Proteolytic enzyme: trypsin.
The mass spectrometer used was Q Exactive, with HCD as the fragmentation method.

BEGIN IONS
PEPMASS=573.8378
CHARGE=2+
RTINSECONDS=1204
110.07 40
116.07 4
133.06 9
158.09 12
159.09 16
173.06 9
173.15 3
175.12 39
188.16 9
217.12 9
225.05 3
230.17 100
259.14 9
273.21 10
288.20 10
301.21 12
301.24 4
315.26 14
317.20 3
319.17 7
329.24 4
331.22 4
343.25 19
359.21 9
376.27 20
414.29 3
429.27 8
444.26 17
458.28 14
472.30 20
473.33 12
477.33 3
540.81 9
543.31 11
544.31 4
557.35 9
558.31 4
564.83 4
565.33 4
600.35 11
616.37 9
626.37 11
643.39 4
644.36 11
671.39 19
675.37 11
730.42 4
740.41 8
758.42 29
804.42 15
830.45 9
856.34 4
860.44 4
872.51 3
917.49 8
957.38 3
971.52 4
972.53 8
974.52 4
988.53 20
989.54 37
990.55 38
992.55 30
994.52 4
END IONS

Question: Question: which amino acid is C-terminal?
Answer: Arginine, R.

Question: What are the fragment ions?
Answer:
- 230.17: cleaved tag
- 175.12: y1
- 758.42: b5
- 472.30: b2
- 343.25: b1
- 671.39: b4
- 804.42: y7
- 315.26: a1
- 158.09: y1-17
- 600.35: b3
- 675.37: y6
- 259.14: y2-17
- 740.41: b5-18
- 643.39: a4
- 565.33: parent-17^2
- 564.83: parent-18^2

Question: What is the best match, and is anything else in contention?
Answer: [+229.1629]-IEQASLTR - firm, 99%

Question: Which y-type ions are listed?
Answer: y1, y6 and y7.

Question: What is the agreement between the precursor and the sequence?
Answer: Error +0.3 ppm vs. calculated m/z 573.8376.